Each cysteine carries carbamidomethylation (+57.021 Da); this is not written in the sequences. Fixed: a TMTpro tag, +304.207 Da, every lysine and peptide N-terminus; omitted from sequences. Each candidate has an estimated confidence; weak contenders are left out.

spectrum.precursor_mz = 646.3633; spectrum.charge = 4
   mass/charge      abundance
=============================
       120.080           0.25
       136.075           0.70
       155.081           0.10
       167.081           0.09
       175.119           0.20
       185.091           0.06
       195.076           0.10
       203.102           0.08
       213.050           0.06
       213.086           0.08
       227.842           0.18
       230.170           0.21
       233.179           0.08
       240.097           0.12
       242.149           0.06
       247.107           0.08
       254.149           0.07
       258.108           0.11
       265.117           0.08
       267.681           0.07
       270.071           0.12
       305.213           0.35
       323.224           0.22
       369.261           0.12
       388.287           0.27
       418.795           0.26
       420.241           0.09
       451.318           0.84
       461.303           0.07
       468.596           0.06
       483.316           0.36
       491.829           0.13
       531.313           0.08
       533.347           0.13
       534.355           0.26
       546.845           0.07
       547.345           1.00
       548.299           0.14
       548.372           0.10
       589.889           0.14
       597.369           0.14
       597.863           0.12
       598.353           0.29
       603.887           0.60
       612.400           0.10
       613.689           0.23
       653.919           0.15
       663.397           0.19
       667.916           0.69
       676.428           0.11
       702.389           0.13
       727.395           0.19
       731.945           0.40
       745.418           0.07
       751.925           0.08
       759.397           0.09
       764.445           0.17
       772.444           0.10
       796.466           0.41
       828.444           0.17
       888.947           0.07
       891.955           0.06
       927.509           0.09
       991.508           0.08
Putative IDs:
1. KVEQLQQEYTEM[Oxidation]K: secure
Mods: oxidation on M12
Theoretical neutral mass: 2581.4243 Da
Precursor error: -0.1 ppm
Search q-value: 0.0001
Organism: Homo sapiens
Precursor neutral mass: 2581.424 Da
Residues whose order the peaks leave open: none
Assignments: 547.345 is b4 2+ | 451.318 is y1 | 136.075 is immonium Y | 667.916 is b6 2+ | 603.887 is b5 2+ | 796.466 is b8 2+ | 731.945 is b7 2+ | 483.316 is b3 2+ | 305.213 is cleaved tag | 598.353 is y2 | 534.355 is y2-CH4SO | 418.795 is b2 2+ | 663.397 is y3-CH4SO | 727.395 is y3 | 764.445 is y4-CH4SO | 828.444 is y4 | 369.261 is b1 2+ | 240.097 is int EQ-H2O | 258.108 is int EQ | 927.509 is y5-CH4SO | 247.107 is int YT-H2O | 991.508 is y5 | 265.117 is int YT | 242.149 is int QL

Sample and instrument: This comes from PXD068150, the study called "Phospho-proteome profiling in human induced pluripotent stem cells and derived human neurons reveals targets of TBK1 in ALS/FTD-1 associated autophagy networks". Sample origin: Homo sapiens. Conditions of this sample: method: TMTpro 18-plex, Orbitrap HCD MS2. The protease here was trypsin. Fragment ions were generated by HCD.